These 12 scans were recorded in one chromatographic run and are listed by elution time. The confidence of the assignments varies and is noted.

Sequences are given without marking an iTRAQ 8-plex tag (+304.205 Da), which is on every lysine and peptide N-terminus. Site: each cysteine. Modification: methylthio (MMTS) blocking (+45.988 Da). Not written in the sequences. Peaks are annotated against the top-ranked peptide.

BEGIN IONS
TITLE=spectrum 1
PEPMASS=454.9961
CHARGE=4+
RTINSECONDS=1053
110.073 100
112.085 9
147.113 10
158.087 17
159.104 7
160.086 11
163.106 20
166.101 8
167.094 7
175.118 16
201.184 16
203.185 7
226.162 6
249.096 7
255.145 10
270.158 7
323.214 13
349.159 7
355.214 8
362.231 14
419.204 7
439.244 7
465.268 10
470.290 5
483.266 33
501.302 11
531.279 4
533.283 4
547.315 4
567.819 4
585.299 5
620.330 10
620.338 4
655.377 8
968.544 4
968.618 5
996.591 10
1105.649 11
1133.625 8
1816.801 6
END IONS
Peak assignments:
110.073: imm. H
175.118: y1
255.145: y2-NH3
362.231: b1
419.204: y3
470.290: b7(2+)
483.266: y4-CH4SO
501.302: b2-NH3
655.377: b4-NH3
996.591: b8
Proposed sequence: GRPGPVAGHHQM[+15.9949]PR (confidence 90%)

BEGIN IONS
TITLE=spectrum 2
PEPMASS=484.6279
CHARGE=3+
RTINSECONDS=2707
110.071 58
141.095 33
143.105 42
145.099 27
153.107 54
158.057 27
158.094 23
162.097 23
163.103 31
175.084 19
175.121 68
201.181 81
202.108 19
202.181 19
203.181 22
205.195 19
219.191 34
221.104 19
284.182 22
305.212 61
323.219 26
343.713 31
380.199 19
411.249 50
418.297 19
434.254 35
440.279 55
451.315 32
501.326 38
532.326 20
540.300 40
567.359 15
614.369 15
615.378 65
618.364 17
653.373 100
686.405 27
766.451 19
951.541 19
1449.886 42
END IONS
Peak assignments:
110.071: imm. H
158.094: y1-NH3
175.121: y1
305.212: whole tag
411.249: y3
501.326: b2
615.378: b3
653.373: y5
686.405: b4
766.451: y6
951.541: y8
Proposed sequence: PVNAIIEHVR (confidence 80%) / other (confidence 20%)

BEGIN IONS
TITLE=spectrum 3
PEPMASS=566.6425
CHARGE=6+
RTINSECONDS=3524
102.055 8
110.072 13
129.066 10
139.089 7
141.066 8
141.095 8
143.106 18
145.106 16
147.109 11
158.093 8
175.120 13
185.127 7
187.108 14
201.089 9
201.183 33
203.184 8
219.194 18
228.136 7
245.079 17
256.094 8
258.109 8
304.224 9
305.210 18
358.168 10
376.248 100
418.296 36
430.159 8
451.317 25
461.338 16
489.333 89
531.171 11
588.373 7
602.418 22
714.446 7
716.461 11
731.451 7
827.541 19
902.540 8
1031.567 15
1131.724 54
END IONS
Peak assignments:
102.055: imm. E
110.072: imm. H
129.066: AG internal
185.127: LA internal
201.089: AE internal
228.136: IN internal
258.109: QE internal
305.210: whole tag
376.248: b1
430.159: NADE internal
451.317: y1
461.338: a2
489.333: b2
588.373: y2
602.418: b3
716.461: b4
1031.567: b7
Proposed sequence: ALINADELASDVAGAEALLDRHQEHK (confidence 90%)

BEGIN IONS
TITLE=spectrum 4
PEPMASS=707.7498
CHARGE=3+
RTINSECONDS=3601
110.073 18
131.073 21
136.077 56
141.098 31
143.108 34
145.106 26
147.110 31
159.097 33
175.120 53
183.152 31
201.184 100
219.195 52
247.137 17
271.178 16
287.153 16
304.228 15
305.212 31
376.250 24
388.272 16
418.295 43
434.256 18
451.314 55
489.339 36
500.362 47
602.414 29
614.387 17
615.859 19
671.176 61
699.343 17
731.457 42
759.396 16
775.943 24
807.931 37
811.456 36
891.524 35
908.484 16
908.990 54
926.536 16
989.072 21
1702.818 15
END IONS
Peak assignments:
136.077: imm. Y
175.120: y1
271.178: y2-NH3
500.362: y4
615.859: b8(2+)
811.456: b11(2+)
891.524: y7
Proposed sequence: TVFRPPLDIYDVLIR (confidence 60%) / other (confidence 40%)

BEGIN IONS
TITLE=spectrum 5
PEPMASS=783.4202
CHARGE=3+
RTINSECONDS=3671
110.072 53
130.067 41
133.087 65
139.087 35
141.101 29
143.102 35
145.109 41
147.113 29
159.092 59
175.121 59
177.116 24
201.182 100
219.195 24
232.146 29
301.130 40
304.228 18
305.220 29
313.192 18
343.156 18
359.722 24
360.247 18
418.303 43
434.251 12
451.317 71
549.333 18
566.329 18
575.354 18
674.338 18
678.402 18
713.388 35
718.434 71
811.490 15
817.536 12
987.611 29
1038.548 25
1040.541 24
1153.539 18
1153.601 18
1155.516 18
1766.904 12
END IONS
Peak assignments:
110.072: imm. H
175.121: y1
418.303: b1
718.434: b4
987.611: b7
1153.539: y11
Proposed sequence: ITQAVLGAHDGGVFGLCALR (confidence 90%)

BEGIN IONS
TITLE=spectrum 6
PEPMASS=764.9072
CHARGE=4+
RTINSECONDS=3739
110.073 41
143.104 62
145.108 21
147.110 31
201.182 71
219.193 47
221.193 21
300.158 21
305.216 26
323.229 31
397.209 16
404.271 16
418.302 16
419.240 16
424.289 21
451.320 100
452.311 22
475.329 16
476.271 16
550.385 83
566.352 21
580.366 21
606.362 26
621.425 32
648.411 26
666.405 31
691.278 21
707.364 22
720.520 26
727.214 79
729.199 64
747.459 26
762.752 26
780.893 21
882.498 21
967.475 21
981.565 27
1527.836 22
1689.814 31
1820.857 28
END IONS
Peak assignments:
110.073: imm. H
305.216: whole tag
451.320: y1
550.385: y2
621.425: y3
780.893: b12(2+)
967.475: b15(2+)
1689.814: b13
1820.857: b14
Proposed sequence: VVGIHMQGLGCDEMLQGFAVAVK (confidence 90%)

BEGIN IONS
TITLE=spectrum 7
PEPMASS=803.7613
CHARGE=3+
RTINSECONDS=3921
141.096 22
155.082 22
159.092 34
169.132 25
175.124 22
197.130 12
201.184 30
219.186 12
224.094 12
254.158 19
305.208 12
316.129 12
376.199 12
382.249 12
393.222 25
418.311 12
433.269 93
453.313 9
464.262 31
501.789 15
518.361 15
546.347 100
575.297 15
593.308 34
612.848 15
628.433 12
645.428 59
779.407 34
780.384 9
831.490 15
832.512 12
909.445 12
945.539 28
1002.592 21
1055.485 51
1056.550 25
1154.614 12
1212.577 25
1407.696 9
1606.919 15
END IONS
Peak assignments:
155.082: GP internal
159.092: imm. W
305.208: whole tag
316.129: EW internal
376.199: y3-NH3
393.222: y3
433.269: b1
464.262: y4
518.361: a2
546.347: b2
575.297: y5-H2O
593.308: y5
645.428: b3
831.490: b4
945.539: b5
1055.485: y8
1407.696: y12
Proposed sequence: QIVWNGPVGVFEWEAFAR (confidence 99%)

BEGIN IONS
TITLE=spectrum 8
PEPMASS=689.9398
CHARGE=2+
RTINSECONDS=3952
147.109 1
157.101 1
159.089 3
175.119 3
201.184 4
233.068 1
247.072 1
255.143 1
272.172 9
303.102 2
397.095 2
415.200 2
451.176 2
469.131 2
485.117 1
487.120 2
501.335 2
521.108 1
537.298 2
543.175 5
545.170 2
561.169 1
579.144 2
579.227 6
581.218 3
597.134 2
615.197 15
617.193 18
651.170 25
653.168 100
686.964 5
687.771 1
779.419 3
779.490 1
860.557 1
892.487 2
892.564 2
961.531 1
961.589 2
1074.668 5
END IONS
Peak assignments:
175.119: y1
501.335: b2-H2O
779.490: b4
892.564: b5
961.589: y8
1074.668: b7-NH3
Proposed sequence: ITFLLQAIR (confidence 90%)

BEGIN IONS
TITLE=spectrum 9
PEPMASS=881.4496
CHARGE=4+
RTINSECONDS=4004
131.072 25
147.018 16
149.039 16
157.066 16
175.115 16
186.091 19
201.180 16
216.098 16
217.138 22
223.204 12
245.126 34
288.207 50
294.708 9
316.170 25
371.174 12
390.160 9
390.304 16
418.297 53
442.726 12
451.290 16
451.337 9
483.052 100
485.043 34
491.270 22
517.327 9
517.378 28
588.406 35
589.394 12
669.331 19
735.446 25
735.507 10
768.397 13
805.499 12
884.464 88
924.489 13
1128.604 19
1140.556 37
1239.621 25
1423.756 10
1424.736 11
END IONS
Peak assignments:
216.098: SQ internal
288.207: y2
390.304: a1
418.297: b1
588.406: b3
669.331: y5
768.397: y6
884.464: b5
924.489: y8
1128.604: b7
1140.556: y10
1239.621: y11
1424.736: y13
Proposed sequence: LVAFCPFASSQVALENANAVSEGVVHEDLR (confidence 90%)

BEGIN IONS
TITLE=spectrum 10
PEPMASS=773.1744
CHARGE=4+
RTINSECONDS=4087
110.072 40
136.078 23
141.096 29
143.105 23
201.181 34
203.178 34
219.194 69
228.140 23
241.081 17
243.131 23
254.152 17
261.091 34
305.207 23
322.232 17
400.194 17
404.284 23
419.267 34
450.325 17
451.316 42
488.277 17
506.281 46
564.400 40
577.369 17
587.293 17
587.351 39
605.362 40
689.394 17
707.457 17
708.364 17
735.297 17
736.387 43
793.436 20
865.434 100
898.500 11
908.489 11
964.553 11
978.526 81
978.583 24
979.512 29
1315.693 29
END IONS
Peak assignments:
110.072: imm. H
243.131: EL internal
261.091: ME internal
451.316: y1
488.277: b2-H2O
506.281: b2
564.400: y2
577.369: a3
587.351: b3-H2O
605.362: b3
736.387: b4
865.434: b5
898.500: y13-H2O(2+)
978.526: b6
1315.693: y8
Proposed sequence: NSVMELIANGTLNILEEENHIK (confidence 90%)

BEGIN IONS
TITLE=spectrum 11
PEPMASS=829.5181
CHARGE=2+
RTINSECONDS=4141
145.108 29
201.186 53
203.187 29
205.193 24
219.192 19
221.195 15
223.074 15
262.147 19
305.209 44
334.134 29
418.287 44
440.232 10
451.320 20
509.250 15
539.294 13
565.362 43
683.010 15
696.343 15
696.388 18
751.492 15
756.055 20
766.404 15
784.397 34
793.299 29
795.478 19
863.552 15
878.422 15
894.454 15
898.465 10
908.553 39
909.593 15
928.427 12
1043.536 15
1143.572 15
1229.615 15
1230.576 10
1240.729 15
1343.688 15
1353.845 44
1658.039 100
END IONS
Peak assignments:
305.209: whole tag
418.287: b1
451.320: y1
565.362: b2
795.478: b4
863.552: y4
908.553: b5
1240.729: y7
Proposed sequence: LFMVLWLK (confidence 99%)

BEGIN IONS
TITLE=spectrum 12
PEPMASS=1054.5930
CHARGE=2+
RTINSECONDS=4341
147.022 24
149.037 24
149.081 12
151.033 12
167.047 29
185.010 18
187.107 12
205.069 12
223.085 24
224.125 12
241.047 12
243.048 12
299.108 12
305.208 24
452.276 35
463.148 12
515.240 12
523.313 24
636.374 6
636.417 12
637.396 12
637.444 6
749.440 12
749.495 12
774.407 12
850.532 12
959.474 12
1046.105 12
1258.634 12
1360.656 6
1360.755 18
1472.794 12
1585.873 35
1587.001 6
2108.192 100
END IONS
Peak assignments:
305.208: whole tag
452.276: b1
523.313: b2
749.495: b4
850.532: b5
959.474: y9
1258.634: y11
1472.794: y13
1585.873: y14
Proposed sequence: FALITWIGENVSGLQR (confidence 90%)

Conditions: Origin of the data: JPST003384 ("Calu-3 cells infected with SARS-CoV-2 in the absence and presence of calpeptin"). Species of origin: Homo sapiens. Sample details: strain: Calu-3; material: cells. Peptides were produced with trypsin as the protease. Acquired on TripleTOF 5600.